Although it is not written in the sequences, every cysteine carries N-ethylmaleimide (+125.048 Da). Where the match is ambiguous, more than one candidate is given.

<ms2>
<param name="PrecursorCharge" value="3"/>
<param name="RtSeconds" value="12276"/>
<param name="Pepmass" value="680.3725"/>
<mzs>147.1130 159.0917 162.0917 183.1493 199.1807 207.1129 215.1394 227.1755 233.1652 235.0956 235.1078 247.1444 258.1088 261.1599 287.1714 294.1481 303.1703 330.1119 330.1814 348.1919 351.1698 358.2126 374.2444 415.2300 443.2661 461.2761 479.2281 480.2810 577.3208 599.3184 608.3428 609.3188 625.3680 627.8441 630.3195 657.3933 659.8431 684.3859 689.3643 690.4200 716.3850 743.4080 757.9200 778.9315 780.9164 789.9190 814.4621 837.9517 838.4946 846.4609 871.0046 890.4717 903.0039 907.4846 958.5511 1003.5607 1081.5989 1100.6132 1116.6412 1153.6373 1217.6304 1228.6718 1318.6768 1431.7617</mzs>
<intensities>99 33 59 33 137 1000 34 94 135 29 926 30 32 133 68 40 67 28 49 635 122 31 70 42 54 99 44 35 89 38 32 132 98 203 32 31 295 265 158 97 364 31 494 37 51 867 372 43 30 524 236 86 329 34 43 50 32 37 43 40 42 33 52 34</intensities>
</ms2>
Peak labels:
147.1130 y1
199.1807 internal-LL-CO
207.1129 a2
215.1394 internal-LT
227.1755 internal-LL
233.1652 internal-FL-CO
235.1078 b2
261.1599 internal-FL
287.1714 y3-CH4SO
294.1481 y2
330.1814 b3-H2O
348.1919 b3
351.1698 y3
374.2444 internal-FLL
415.2300 y4-CH4SO
443.2661 b4-H2O
461.2761 b4
479.2281 y4
577.3208 y11-CH4SO^2
608.3428 b5
609.3188 y11^2
625.3680 y6-CH4SO
627.8441 y12-CH4SO^2
659.8431 y12^2
684.3859 y13-CH4SO^2
689.3643 y6
716.3850 y13^2
757.9200 y14-CH4SO^2
780.9164 y14-H2O^2
789.9190 y14^2
814.4621 y15-CH4SO^2
837.9517 y15-NH3^2
846.4609 y15^2
871.0046 y16-CH4SO^2
903.0039 y16^2
958.5511 y8
1153.6373 y11-CH4SO
1217.6304 y11
1318.6768 y12
1431.7617 y13
Peptide candidates:
- SFLLFLTGSDRIPIQGM[Oxidation]K (confidence 99%)
Modified residues: oxidation on M17 | Molecular formula: C93H151N23O26S | Error: +1.7 ppm | Share of listed intensity explained: 90% | From protein: HECT and RLD domain containing E3 ubiquitin ligase 4, isoform C (Herc4, E8NHA2) | Residues: 992-1009 | Species: Drosophila melanogaster | Neutral mass: 2038.096 Da

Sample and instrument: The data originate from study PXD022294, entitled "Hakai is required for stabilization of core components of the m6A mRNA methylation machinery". Taxon: Drosophila melanogaster. Recorded for this sample: strain: S2R+; material: cells; genotype: control knockdown (lacZ dsRNA). Proteolytic enzyme: trypsin. MS instrument: Q Exactive Plus | fragmentation: HCD.